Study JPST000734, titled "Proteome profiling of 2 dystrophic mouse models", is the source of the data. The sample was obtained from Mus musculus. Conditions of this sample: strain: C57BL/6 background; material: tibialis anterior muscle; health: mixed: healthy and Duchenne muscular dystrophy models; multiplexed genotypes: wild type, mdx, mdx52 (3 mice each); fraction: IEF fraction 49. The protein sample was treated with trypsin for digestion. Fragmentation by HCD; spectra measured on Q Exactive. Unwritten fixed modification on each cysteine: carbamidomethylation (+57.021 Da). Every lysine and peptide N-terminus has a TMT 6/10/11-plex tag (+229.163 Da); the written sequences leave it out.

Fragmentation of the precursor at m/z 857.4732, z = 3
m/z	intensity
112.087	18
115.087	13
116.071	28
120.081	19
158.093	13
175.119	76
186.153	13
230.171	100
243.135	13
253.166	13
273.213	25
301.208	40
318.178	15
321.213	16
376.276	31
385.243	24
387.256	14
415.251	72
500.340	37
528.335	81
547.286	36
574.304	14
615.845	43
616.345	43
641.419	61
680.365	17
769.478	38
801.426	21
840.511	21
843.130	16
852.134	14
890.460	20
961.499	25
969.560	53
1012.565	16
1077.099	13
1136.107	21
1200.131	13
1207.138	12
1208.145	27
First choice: ANLLQAEIEELRATLEQTE(me)R (90%)
Mods: methylation on E19; Chemical formula: C107[13C]4H189N30[15N]O38; Cleavages seen: 14 of 19; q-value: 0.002; Stretches of unproven order: I8-E9, L11-R12, T14-E16, Q17-T18
Peak assignments:
230.171 → whole tag
528.335 → b3
175.119 → y1
415.251 → b2
641.419 → b4
969.560 → b7
616.345 → y10^2 isotope
615.845 → y10^2
301.208 → b1
769.478 → b5
500.340 → a3
547.286 → y4
961.499 → y8
273.213 → a1
801.426 → y13^2
840.511 → b6
890.460 → y7
112.087 → immonium R-NH3
680.365 → y11^2
1012.565 → b16^2
318.178 → y2
387.256 → a2
243.135 → int(EI)
158.093 → y1-NH3